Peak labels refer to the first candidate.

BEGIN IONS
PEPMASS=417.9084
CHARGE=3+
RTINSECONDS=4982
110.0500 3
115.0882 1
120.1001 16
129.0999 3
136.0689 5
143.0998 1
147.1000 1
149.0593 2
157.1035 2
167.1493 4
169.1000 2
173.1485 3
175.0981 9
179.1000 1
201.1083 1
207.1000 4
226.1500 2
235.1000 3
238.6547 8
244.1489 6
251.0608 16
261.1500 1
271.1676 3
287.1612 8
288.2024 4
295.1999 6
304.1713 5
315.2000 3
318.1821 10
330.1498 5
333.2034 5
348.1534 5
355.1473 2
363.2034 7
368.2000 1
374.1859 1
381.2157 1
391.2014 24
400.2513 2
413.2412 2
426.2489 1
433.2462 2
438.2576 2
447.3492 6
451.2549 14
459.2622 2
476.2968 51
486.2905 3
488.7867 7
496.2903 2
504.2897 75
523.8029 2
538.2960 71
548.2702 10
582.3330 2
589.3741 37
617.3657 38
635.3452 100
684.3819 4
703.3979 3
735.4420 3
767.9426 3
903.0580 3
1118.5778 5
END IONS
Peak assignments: 288.2024: y2 +IR; 451.2549: y3 +Y; 538.2960: y4 +S; 635.3452: y5 +P; 318.1821: y5++; 304.1713: b2 +FR; 391.2014: b3 +S; 504.2897: b4 +L; 617.3657: b5 +I; 374.1859: b3-NH3; 486.2905: b4-H2O; 476.2968: a4; 589.3741: a5; 348.1534: PSY internal
Putative peptide: FRSLIPSYIR
Chance of being right: 99%
Calculated monoisotopic mass: 1250.7135 Da
Error: -8.1 ppm
Matched intensity: 69%
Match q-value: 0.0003
Measured neutral mass: 1250.703 Da
Order not fixed by the main ion series: F1-R2, I9-R10

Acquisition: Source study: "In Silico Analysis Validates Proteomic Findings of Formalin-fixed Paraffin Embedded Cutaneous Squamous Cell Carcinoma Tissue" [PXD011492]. The sample was taken from Homo sapiens. Sample details: material: skin tissue, formalin-fixed paraffin-embedded, laser-capture microdissected; clinical group: cutaneous squamous cell carcinoma tumor. The proteins underwent trypsin digestion. The data come from LTQ Orbitrap.